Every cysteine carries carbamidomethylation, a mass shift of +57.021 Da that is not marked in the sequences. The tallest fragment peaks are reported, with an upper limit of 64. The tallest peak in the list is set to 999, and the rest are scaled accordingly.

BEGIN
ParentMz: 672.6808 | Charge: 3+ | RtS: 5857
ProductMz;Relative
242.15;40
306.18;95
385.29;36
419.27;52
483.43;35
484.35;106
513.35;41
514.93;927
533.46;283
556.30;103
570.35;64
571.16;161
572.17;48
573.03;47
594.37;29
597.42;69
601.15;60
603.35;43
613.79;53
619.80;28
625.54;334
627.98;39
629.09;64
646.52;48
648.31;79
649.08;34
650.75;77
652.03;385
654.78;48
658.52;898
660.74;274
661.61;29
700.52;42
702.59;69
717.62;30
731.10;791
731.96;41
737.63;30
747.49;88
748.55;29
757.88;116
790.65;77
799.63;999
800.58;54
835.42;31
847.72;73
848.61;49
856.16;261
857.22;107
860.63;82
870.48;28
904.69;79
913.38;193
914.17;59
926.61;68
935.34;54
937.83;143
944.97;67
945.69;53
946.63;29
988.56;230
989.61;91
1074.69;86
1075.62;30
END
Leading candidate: (+43.01)-VYIHGFLDGRDVGPQTAK (0.90)
Modified residues: carbamylation on the N-terminus
Chemical formula: C90H138N26O27
Calculated monoisotopic mass: 2015.0225 Da
Share of listed intensity explained: 63%
Protein match: 2,3-bisphosphoglycerate-independent phosphoglycerate mutase (gpmI, P39773)
Protein's organism: Bacillus subtilis
Order not shown by the fragments: L7-D8, G9-D11, V12-K18
Assignments: {"700.52": "y7+", "514.93": "y10++", "629.09": "y12++", "702.59": "y13++", "731.10": "y14++", "799.63": "y15++", "533.46": "y15+++", "856.16": "y16++", "571.16": "y16+++", "937.83": "y17++", "625.54": "y17+++", "306.18": "b2+", "419.27": "b3+", "556.30": "b4+", "988.56": "b8+", "658.52": "b11++", "989.61": "b8+ isotope"}

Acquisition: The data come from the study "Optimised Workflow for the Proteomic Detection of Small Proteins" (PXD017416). The sample derives from Bacillus subtilis subsp. subtilis str. 168. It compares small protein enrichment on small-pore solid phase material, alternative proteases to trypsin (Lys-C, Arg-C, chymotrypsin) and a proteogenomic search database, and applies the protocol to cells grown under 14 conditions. Experimental condition: strain: 168 trp+; material: cells; extract: Lys-C digest; method: LTQ Orbitrap Elite, CID. Proteins were cut into peptides with trypsin. Frag. method: CID. Fragment tolerance: 0.5 m/z.